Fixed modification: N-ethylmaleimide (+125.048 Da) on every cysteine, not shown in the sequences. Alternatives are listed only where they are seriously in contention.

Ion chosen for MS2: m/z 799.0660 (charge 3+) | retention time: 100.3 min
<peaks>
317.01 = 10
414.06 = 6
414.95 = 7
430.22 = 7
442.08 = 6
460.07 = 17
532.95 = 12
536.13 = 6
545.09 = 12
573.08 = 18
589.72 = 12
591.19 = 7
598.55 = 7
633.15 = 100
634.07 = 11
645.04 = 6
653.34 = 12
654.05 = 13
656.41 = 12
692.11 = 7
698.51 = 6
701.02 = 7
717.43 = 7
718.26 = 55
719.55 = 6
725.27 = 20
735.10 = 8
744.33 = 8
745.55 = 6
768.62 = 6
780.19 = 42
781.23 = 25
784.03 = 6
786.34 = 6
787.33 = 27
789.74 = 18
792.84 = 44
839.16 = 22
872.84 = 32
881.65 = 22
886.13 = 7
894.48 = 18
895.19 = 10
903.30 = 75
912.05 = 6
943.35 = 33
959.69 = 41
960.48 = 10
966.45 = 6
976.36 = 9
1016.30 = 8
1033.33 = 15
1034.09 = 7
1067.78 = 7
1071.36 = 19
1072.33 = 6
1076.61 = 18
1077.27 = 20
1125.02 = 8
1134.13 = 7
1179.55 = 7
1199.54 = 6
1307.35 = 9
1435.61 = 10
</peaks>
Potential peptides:
  QNSFIQVEHLQQYFPAGGFGK 99%
PTMs: none; Chemical formula: C111H159N29O31; Theoretical neutral mass: 2394.1757 Da; Bond coverage: 13 of 20; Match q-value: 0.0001
Fragment matches: 317.01 y7(2+), 460.07 b4-NH3, 573.08 b5-NH3, 589.72 b10-H2O(2+), 591.19 y11-H2O(2+), 598.55 b10(2+), 633.15 y7, 634.07 y7+i, 718.26 b6, 725.27 y13(2+), 780.19 y8, 781.23 y8+i, 789.74 y14(2+), 792.84 prec-H2O(3+), 839.16 y15(2+), 872.84 b14-H2O(2+), 881.65 b14(2+), 894.48 y16-H2O(2+), 903.30 y16(2+), 943.35 y9, 959.69 y17(2+), 1033.33 y18(2+), 1071.36 y10, 1072.33 y10+i, 1077.27 y19(2+), 1125.02 b20(2+) or y20-H2O(2+), 1134.13 y20(2+), 1199.54 y11, 1435.61 b12-NH3

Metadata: The enzyme used for digestion was trypsin. Instrument: Orbitrap Fusion Lumos (fragmentation by CID). Fragments were measured at unit resolution, so match them within 0.5 m/z.